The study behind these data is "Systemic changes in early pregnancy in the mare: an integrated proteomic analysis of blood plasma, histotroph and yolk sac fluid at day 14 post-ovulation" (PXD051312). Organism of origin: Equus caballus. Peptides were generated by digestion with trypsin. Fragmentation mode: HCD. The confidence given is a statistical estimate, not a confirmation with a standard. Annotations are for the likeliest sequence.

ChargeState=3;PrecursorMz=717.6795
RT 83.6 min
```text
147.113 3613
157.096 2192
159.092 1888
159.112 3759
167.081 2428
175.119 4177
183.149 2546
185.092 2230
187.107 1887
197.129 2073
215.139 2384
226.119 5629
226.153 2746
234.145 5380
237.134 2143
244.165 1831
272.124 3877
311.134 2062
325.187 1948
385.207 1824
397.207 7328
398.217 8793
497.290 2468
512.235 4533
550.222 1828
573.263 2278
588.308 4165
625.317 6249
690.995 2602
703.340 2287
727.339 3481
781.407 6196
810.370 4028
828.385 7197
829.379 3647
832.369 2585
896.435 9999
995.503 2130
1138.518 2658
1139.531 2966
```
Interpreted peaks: 147.113: y1 +K, 234.145: y2 +S, 397.207: y3 +Y, 512.235: y4 +D, 625.317: y5 +L, 781.407: y7 +GV, 896.435: y8 +D, 995.503: y9 +V, 398.217: b3 +IFH, 497.290: b4 +V, 727.339: b6 +DD, 828.385: b7 +T, 810.370: b7-H2O, 1138.518: b11-H2O, 157.096: GV internal, 159.112: SV-CO internal, 167.081: PS-H2O internal, 185.092: PS internal, 187.107: SV internal, 237.134: HV internal, 272.124: VDG internal, 385.207: DGVL internal, 1139.531: b11-H2O M+1
Best hit: IFHVDDTPSGSVDGVLDYSK
Confidence: 99%
Monoisotopic mass: 2150.0168 Da; Intensity explained: 68%; Bond coverage: 12 of 19; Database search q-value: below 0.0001; From protein: WD repeat-containing protein 35 (WDR35, A0A9L0SL12); Residues: 468-487; Precursor neutral mass: 2150.017 Da; Stretches of unproven order: I1-H3, P8-S11, G14-V15